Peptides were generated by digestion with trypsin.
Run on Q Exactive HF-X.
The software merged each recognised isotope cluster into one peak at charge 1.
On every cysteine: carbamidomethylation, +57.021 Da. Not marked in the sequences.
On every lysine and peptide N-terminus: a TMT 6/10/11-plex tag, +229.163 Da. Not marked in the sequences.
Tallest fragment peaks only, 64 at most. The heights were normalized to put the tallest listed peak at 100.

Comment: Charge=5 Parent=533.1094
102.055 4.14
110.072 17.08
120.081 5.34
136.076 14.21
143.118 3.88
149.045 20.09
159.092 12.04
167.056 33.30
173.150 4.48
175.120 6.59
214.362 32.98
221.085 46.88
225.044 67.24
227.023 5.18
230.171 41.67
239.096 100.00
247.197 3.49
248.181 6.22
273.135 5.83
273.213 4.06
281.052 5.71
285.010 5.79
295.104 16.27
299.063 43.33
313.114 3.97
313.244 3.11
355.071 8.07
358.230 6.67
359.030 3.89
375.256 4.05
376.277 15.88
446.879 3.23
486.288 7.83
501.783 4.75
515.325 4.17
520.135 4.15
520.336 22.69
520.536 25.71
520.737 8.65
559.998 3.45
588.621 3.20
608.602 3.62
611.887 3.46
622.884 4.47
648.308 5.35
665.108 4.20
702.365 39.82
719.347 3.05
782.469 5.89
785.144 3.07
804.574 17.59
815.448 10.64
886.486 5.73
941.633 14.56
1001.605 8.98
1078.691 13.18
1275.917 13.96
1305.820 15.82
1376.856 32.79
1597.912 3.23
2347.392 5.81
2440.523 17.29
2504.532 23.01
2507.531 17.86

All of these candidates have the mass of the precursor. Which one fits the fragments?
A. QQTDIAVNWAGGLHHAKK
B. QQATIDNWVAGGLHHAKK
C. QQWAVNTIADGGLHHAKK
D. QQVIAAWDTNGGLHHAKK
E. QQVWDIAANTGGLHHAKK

QQTDIAVNWAGGLHHAKK (A).

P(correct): 0.99
Peak assignments: 110.072 immonium H; 159.092 immonium W; 230.171 whole tag; 358.230 b1; 376.277 y1; 486.288 b2; 702.365 b4; 804.574 y3; 815.448 b5; 886.486 b6; 941.633 y4; 1078.691 y5; 1305.820 y8; 1376.856 y9